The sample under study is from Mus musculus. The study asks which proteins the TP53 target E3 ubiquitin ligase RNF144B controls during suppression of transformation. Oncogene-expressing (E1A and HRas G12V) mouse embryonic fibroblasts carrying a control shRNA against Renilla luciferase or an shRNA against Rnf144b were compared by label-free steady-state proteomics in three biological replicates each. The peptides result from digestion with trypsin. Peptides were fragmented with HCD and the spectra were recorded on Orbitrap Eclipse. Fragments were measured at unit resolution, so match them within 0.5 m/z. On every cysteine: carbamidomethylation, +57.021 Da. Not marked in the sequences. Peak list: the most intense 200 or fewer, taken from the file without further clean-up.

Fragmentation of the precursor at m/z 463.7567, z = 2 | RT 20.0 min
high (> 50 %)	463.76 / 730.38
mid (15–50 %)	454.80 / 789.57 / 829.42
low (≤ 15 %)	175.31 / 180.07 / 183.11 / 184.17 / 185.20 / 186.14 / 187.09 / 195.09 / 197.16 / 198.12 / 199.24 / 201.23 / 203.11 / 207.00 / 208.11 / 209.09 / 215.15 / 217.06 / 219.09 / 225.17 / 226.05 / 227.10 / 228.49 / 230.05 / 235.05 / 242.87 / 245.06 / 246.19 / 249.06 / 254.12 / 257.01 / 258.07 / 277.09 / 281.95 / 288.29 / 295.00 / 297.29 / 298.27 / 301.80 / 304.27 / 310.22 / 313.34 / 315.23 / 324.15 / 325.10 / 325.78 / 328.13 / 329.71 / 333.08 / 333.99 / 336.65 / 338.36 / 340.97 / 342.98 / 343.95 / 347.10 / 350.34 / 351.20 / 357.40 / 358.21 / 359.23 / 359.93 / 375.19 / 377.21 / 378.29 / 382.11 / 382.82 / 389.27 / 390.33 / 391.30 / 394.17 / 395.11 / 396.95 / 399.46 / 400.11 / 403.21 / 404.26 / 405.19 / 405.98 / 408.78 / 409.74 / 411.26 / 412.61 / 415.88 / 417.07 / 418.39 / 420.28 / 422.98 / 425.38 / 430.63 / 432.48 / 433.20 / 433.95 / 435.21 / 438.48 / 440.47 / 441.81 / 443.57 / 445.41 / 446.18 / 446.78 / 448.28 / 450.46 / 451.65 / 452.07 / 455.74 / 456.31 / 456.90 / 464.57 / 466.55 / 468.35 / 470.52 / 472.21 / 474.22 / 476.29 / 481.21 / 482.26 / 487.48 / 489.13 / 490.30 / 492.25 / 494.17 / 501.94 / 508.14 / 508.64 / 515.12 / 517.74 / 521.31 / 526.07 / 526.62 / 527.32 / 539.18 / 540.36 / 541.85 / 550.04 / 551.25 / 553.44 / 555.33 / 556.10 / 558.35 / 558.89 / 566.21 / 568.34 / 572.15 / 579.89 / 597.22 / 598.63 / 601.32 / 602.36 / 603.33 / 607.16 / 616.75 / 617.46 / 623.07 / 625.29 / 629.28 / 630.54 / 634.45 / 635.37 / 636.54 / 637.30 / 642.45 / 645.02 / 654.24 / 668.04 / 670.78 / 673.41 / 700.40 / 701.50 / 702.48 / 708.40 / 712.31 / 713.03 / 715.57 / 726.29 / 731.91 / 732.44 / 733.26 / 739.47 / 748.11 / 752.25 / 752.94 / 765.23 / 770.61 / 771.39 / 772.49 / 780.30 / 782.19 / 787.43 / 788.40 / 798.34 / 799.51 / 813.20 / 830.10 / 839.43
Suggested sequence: PVGALNAER
Confidence: confident, 99%
Mass error: +0.8 ppm | Backbone bonds with an ion: 4 of 8 | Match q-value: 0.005 | Precursor neutral mass: 925.499 Da | Order not shown by the fragments: L5-R9
What each peak is: b2 (197.16), b3 (254.12), b4 (325.10), b5-H2O (420.28), precursor-H2O 2+ (454.80), y4-NH3 (472.21), y5 (602.36), y6 (673.41), y7 (730.38), y8 (829.42)